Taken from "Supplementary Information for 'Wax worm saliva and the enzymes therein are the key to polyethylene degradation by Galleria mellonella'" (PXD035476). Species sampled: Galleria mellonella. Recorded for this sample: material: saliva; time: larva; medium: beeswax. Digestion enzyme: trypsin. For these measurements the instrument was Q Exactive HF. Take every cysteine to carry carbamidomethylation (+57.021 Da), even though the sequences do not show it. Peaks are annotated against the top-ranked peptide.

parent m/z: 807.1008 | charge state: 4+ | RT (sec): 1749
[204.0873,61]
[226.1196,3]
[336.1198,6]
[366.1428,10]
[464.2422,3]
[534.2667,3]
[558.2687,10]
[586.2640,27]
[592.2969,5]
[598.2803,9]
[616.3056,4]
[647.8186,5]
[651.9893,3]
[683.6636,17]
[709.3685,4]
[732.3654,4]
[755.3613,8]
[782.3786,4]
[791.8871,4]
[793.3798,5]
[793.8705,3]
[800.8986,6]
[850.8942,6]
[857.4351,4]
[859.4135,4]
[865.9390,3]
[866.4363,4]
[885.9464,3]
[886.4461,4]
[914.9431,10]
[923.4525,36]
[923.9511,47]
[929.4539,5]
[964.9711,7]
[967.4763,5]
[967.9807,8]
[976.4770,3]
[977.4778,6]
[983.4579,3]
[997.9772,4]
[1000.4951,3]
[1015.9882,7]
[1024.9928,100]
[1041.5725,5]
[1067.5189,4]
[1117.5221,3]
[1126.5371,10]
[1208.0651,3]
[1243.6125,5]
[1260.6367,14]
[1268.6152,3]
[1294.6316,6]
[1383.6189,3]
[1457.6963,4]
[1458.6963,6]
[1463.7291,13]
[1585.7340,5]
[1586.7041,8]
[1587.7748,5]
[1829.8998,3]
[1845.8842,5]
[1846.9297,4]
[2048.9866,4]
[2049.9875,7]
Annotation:
m/z 1260.64: y11
m/z 865.94: y15++
m/z 336.12: b3
m/z 586.26: b5
m/z 782.38: b7
m/z 929.45: b8
m/z 598.28: b10++
m/z 1294.63: b11
m/z 647.82: b11++
m/z 1457.70: b12
m/z 1585.73: b14
m/z 793.38: b14++
m/z 1243.61: y11-NH3
m/z 857.44: y15-NH3++
m/z 558.27: a5
m/z 204.09: ox HexNAc
m/z 366.14: ox HexHexNAc
m/z 683.66: Y1+++
m/z 923.45: Y0++
m/z 1024.99: Y1++
m/z 1126.54: Y2++
m/z 1845.88: Y0
m/z 2048.99: Y1
m/z 709.37: PVFHEV internal
m/z 866.44: y15++ 13C
m/z 923.95: Y0++ 13C
m/z 1458.70: b12 13C
m/z 2049.99: Y1 13C
Sequence: DYGLHPVFHEVYGAN[Glycan:HexNAc2Hex6]K isolated at M+1 (90%)
Modifications: an N-glycan of composition HexNAc2Hex6 on N15
Chemical formula: C138H206N24O64
Calculated monoisotopic mass: 3223.3603 Da
Share of listed intensity explained: 71%
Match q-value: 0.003
Protein match: Transferrin (LOC113509694, Q6UQ29)
Location: 435-450
Precursor neutral mass: 3224.374 Da (M+1 peak)